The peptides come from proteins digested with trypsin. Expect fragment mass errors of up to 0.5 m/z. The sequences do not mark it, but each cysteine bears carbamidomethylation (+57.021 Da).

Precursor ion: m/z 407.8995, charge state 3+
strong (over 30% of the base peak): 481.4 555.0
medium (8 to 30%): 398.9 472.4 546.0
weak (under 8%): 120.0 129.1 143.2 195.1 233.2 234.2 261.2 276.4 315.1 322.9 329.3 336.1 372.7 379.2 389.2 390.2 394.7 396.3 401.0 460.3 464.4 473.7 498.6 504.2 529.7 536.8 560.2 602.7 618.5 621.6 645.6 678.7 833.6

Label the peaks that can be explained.
m/z 555.0: y10^2+
m/z 481.4: y9^2+
m/z 546.0: y10-18^2+
m/z 472.4: y9-18^2+
m/z 233.2: a2
m/z 261.2: b2
m/z 372.7: b7-18^2+
m/z 460.3: y4

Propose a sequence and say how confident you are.
1) IFKSQGTALEK	very high

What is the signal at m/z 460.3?
The peak at m/z 460.3 is the ion y4, which here means the last 4 residues (ALEK), charge 1+.

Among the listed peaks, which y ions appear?
y4, y9 and y10.